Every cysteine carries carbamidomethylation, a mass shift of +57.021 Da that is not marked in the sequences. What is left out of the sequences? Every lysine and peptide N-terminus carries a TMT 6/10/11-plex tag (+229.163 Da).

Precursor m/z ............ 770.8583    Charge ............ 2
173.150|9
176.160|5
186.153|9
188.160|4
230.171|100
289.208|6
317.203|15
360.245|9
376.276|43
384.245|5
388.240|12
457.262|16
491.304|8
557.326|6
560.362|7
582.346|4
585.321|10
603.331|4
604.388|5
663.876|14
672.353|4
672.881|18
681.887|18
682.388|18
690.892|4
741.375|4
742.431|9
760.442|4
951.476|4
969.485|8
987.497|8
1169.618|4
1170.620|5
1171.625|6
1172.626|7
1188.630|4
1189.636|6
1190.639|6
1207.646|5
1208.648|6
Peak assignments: 376.276 y1, 491.304 y2, 604.388 y3, 317.203 b1, 388.240 b2, 760.442 y5-H3PO4, 457.262 b3-H3PO4, 585.321 b4-H3PO4, 672.353 b5-H3PO4, 289.208 a1, 360.245 a2, 230.171 cleaved tag
ID: SAS[Phospho]QSS[Phospho]LDK 70%; SAS[Phospho]QS[Phospho]SLDK 20%; SASQS[Phospho]S[Phospho]LDK 5%
Measured neutral mass: 1539.702 Da

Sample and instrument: Taxonomy: Mus musculus.